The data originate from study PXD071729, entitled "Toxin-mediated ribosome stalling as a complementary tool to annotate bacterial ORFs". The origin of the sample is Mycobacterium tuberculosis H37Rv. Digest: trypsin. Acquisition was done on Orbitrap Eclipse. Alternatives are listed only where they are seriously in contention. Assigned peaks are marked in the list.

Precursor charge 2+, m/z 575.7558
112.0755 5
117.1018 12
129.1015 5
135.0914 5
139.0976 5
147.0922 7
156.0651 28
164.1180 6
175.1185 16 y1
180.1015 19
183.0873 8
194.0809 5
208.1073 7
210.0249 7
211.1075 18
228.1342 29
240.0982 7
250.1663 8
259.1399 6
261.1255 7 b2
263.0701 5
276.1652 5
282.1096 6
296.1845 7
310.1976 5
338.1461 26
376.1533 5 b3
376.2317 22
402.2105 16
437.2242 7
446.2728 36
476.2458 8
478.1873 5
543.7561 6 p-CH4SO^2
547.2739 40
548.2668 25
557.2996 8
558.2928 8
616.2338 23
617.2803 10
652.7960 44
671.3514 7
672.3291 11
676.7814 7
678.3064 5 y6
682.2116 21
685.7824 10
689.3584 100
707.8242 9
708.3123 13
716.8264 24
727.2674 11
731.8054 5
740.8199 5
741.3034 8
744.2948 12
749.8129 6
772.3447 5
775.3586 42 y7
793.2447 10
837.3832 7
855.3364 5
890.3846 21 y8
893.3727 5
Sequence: IM[+15.9949]DPSTDAER 0.90
Chemical formula: C45H75N13O20S
Calculated mass: 1149.4972 Da
Explained intensity: 12%
Bond coverage: 4 of 9
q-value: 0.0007
Protein: Probable transcriptional regulatory protein (Probably TetR-family) (Rv3295, P96900)
Residues: 180-189
Neutral mass: 1149.497 Da
Order not fixed by the main ion series: I1-M2, S5-E9